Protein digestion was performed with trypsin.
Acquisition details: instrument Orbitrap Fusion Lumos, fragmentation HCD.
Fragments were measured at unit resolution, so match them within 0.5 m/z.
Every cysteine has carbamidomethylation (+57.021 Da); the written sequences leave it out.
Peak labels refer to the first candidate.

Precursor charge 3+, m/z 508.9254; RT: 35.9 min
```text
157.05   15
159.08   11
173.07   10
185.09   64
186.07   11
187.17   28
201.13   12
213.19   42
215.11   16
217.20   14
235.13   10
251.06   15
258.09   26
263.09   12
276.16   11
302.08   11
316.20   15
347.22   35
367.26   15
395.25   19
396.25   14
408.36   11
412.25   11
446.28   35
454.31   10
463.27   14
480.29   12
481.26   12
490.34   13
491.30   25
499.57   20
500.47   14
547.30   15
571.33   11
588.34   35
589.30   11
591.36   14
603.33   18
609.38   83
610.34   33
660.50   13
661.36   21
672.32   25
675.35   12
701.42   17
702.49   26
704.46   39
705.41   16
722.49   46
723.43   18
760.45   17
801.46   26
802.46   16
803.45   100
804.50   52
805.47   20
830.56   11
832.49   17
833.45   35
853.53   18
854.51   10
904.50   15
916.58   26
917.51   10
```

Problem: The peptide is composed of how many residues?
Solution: Its length is 14 residues.

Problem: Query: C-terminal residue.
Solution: Lysine, written K.

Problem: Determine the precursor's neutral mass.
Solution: First m/z − 1.00728, then × 3: 1523.754 Da.

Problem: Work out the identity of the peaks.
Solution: 276.16 -> y2 +EK | 347.22 -> y3 +A | 446.28 -> y4 +V | 609.38 -> y5 +Y | 722.49 -> y6 +I | 853.53 -> y7 +M | 258.09 -> b3 +AGE | 672.32 -> b7 | 803.45 -> b8 +M | 916.58 -> b9 +I | 591.36 -> y5-18 | 704.46 -> y6-18 | 454.31 -> b5-18 | 610.34 -> y5 isotope | 723.43 -> y6 isotope | 804.50 -> b8 isotope | 854.51 -> y7 isotope | 917.51 -> b9 isotope

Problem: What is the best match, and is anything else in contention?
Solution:
1) AGEITAEMIYVAEK (99%)

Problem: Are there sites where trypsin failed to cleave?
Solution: No site was missed.

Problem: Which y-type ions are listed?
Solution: y2, y3, y4, y5, y6 and y7.

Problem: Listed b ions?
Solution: b3, b7, b8 and b9.